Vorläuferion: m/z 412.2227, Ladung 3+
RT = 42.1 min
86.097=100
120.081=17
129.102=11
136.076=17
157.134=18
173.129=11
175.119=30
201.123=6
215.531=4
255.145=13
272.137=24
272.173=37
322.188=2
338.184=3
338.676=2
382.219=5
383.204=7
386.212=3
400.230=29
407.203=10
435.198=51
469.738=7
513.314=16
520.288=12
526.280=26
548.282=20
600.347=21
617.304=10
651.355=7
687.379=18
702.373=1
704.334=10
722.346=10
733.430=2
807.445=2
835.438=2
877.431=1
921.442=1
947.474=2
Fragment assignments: imm(L/I) (86.097); imm(Y) (136.076); LS-CO internal (173.129); y1+ (175.119); LS internal (201.123); y2-NH3+ (255.145); b2+ (272.137); y2+ (272.173); y3-H2O+ (382.219); y3-NH3+ (383.204); y3+ (400.230); a3+ (407.203); b3+ (435.198); y4+ (513.314); a4+ (520.288); b4+ (548.282); y5+ (600.347); b5-H2O+ (617.304); y6+ (687.379); b6-H2O+ (704.334); b6+ (722.346); b7+ (835.438)
Putative peptide: RDYLSSLQPR
Certainty: 99%
Theoretical neutral mass: 1233.6466 Da
Mass error: -0.3 ppm
Intensity explained: 81%
Measured neutral mass: 1233.646 Da

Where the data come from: The biological material was derived from Mus musculus. Recorded for this sample: material: nuclear extract; extract: GFP-trap immunoprecipitate. The digesting enzyme was trypsin. MS instrument: Q Exactive HF-X | fragmentation: HCD.